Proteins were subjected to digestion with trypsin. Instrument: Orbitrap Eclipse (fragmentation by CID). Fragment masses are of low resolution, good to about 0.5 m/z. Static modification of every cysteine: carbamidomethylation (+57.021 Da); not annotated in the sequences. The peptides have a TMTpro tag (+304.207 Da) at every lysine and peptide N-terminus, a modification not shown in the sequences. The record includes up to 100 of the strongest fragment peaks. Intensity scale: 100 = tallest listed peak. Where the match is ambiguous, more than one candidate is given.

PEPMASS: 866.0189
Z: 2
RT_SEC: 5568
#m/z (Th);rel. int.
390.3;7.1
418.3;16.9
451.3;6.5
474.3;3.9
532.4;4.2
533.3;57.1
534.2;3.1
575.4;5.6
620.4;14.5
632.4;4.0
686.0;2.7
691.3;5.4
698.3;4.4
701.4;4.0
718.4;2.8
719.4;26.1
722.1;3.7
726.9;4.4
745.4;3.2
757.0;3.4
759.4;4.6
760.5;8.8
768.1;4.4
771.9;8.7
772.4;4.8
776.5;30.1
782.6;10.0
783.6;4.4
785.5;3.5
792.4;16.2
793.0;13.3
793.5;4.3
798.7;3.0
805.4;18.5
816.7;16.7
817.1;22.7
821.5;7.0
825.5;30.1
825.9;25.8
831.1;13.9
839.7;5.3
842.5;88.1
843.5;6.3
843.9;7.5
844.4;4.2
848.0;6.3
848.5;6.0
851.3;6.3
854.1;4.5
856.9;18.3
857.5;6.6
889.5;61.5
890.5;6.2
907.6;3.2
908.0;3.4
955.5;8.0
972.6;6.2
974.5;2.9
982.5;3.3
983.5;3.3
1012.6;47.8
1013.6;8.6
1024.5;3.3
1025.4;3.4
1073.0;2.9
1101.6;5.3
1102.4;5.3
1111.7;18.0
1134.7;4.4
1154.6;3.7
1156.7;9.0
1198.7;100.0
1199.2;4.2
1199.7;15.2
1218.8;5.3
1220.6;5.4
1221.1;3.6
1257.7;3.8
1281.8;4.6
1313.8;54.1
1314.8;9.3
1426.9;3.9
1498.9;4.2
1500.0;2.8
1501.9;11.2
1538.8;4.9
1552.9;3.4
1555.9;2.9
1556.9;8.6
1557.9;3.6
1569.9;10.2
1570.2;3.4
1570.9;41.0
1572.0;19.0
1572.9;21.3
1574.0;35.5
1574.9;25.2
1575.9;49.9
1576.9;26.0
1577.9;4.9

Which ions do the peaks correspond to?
[(474.3, "y4"), (575.4, "y5 +T"), (745.4, "y7 +GL"), (842.5, "y8 +P"), (955.5, "y9 +L"), (1012.6, "y10 +G"), (1111.7, "y11 +V"), (1198.7, "y12 +S"), (1313.8, "y13 +D"), (418.3, "b1 +L"), (533.3, "b2 +D"), (620.4, "b3 +S"), (719.4, "b4 +V"), (776.5, "b5 +G"), (889.5, "b6 +L"), (1156.7, "b9 +PGL"), (1257.7, "b10 +T"), (1556.9, "b13 +LSV"), (825.5, "y8-NH3"), (701.4, "b4-H2O"), (1538.8, "b13-H2O"), (390.3, "a1"), (856.9, "precursor-H2O++"), (534.2, "b2 13C"), (843.5, "y8 13C"), (890.5, "b6 13C"), (1013.6, "y10 13C"), (1314.8, "y13 13C"), (1557.9, "b13 13C")]

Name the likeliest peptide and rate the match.
LDSVGLPGLTLSVR
Confidence: 99%

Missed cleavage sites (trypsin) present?
The peptide contains none.

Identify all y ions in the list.
y4, y5, y7, y8, y9, y10, y11, y12 and y13.